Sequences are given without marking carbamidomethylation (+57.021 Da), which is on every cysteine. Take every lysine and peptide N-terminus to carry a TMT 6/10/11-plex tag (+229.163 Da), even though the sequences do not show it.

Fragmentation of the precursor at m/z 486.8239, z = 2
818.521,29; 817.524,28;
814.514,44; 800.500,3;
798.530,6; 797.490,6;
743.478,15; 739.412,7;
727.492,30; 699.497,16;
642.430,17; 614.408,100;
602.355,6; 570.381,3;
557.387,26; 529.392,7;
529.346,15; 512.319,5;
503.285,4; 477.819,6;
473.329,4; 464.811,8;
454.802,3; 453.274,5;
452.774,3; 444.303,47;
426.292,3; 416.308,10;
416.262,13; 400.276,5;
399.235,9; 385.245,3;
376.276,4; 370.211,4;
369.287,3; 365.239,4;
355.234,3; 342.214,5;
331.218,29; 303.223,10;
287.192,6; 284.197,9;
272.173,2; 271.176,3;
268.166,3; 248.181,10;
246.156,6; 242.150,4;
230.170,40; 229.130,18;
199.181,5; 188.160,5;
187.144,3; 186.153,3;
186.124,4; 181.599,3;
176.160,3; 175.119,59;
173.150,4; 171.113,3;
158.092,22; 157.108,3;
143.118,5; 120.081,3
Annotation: y1 +R 175.119, y2 +A 246.156, y4 +GL 416.262, y5 +I 529.346, y6 +L 642.430, b1 +T 331.218, b2 +L 444.303, b3 +I 557.387, b4 +G 614.408, b5 +L 727.492, b6 +A 798.530, y1-H2O 157.108, y1-NH3 158.092, y2-NH3 229.130, y3-NH3 342.214, y4-NH3 399.235, y5-NH3 512.319, b2-H2O 426.292, a1 303.223, a2 416.308, a3 529.392, a5 699.497, prec-H2O 2+ 477.819, internal IG-CO 143.118, internal IG 171.113, internal GLA 242.150, internal LIG 284.197, internal IGLA 355.234, whole tag 230.170
Candidates:
1. TLIGLAR (prob. 30%)
2. TILGIAR (prob. 30%)
3. TILGLAR (prob. 30%)
Mass alone cannot separate the I and L versions.
Measured neutral mass: 971.633 Da

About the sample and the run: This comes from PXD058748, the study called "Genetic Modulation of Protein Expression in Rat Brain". Biological source: Rattus norvegicus. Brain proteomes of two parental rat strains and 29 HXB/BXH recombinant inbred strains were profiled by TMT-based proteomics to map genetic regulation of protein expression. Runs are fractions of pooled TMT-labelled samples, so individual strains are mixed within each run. Protease used: trypsin. The mass spectrometer used was Orbitrap Fusion, with HCD as the fragmentation method.